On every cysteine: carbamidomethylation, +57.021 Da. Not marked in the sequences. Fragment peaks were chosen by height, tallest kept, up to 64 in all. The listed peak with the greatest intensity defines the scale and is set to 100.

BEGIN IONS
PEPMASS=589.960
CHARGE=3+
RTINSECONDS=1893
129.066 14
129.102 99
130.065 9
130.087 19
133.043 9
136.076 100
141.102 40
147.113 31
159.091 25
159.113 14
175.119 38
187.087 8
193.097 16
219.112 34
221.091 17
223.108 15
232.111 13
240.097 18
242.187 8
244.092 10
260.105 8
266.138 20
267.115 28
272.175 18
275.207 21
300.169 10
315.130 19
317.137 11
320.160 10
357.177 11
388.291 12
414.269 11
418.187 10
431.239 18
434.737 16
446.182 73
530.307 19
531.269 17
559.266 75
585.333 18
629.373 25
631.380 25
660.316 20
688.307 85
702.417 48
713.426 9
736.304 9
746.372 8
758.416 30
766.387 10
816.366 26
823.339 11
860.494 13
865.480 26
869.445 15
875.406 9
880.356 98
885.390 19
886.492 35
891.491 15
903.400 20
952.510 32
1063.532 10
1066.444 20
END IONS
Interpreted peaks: 147.113: y1, 275.207: y2, 388.291: y3, 631.380: y5, 702.417: y6, 865.480: y7, 952.510: y8, 317.137: b2, 446.182: b3, 559.266: b4, 688.307: b5, 816.366: b6, 903.400: b7, 129.102: y1-H2O, 130.087: y1-NH3, 1063.532: y9-NH3, 885.390: b7-H2O, 418.187: a3, 531.269: a4, 660.316: a5, 875.406: a7, 242.187: LK internal, 244.092: NE internal, 315.130: ANE internal, 357.177: NEL internal, 133.043: imm(C(cam)), 136.076: imm(Y)
Leading candidate: RCEIEQSYANELKK - 0.99
Modifications: only the fixed ones
Share of listed intensity explained: 54%
From protein: Formin-binding protein 1-like (DPMN_154553, A0A9D4FR11)
Protein positions: 35-48
Precursor neutral mass: 1766.858 Da
Residues the ladder does not order: R1-C2, N10-E11
Another precursor seems to contribute: IWGSCTNADR, 2+, precursor 590.26. Ions: 175.119: y1, 300.169: b2, 736.304: y6, 823.339: y7, 880.356: y8, 1066.444: y9

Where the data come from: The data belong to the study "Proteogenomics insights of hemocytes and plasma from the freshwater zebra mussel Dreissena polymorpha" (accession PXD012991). Biological source: Dreissena polymorpha. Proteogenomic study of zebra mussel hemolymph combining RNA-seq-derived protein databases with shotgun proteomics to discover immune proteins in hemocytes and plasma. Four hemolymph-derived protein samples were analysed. The proteins had been digested by trypsin. Instrument for these spectra: Q Exactive.